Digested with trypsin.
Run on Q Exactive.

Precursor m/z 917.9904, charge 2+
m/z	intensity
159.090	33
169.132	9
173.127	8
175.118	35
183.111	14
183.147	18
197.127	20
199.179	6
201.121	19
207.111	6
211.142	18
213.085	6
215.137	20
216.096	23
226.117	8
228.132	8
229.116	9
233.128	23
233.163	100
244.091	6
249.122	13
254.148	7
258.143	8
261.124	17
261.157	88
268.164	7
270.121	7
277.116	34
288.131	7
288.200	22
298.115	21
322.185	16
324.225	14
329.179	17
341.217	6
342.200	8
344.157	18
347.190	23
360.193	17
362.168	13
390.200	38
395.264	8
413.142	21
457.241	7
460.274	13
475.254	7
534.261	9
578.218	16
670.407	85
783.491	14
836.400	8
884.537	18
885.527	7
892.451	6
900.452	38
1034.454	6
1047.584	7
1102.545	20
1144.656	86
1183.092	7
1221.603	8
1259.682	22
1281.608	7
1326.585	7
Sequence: LFEWDPYTLPIIAEK (highly likely, 90%)
Modified residues: none; Molecular formula: C90H131N17O24; Monoisotopic mass: 1833.9553 Da; Bond coverage: 9 of 14; Observed mass: 1833.966 Da; Stretches of unproven order: L1-F2, P6-Y7, P10-I11, A13-K15
Peaks accounted for: 159.090: imm(W), 183.147: internal-LP-CO, 197.127: internal-TL-H2O, 211.142: internal-LP, 213.085: internal-DP, 215.137: internal-TL, 233.163: a2, 249.122: internal-FE-CO, 258.143: y2-H2O, 261.157: b2, 277.116: internal-FE, 324.225: internal-LPI, 329.179: y3-H2O, 344.157: internal-PYT-H2O, 347.190: y3, 362.168: internal-PYT, 390.200: b3, 395.264: internal-PIIA, 460.274: y4, 475.254: internal-PYTL, 578.218: internal-FEWD, 670.407: y6, 783.491: y7, 884.537: y8, 1034.454: b8-H2O, 1144.656: y10, 1259.682: y11